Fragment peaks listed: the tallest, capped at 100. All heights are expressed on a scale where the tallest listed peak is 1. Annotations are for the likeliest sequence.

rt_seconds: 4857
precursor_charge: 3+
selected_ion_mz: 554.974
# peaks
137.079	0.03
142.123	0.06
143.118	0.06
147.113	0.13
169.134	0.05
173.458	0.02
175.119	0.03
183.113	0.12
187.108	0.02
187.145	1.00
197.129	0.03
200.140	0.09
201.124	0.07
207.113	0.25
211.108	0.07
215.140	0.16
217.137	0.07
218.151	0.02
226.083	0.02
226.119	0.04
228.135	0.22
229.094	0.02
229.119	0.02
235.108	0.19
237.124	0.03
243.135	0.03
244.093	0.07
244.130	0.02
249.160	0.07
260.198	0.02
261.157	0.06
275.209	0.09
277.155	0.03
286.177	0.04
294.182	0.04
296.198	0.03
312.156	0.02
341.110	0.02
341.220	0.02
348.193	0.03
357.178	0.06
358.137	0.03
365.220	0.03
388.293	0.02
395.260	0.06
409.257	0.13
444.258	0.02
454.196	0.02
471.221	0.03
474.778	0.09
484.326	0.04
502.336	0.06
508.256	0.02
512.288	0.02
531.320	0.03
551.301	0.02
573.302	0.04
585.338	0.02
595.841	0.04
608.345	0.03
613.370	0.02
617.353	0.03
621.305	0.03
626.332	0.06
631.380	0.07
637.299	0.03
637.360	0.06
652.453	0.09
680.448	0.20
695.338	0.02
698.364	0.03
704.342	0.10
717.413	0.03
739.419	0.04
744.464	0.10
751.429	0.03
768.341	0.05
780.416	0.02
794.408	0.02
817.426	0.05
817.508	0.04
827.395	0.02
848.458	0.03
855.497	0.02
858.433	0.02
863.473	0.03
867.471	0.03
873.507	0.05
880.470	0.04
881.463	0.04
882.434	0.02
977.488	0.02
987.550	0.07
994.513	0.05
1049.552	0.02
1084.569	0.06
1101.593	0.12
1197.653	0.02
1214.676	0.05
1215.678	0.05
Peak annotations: y1 at 147.113, y2 at 275.209, y3 at 388.293, y4 at 502.336, y5 at 631.380, y6 at 744.464, y7 at 873.507, y8 at 987.550, y9 at 1101.593, y9^2 at 551.301, y10 at 1214.676, b2 at 215.140, b3 at 286.177, y4-H2O at 484.326, y5-H2O at 613.370, y7-H2O at 855.497, y9-NH3 at 1084.569, y10-NH3 at 1197.653, b2-H2O at 197.129, a2 at 187.145, int(IAY) at 348.193, int(NEL) at 357.178, int(NNE) at 358.137, int(LNNE) at 471.221, y10 iso1 at 1215.678
Match: TIAYLNNELENIKK (near certain)
Molecular formula: C74H123N19O24 | Calculated monoisotopic mass: 1661.8988 Da | Cleavages seen: 12 of 13 | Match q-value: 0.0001 | Residues whose order the peaks leave open: T1-I2

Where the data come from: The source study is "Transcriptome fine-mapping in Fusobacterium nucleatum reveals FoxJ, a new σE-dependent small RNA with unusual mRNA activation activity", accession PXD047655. Species sampled: Fusobacterium nucleatum subsp. nucleatum ATCC 23726. Experimental condition: strain: ATCC 23726; material: cells; genome: NZ_CP028109.1. The peptides result from digestion with trypsin. Fragmentation by HCD; spectra measured on Orbitrap Fusion.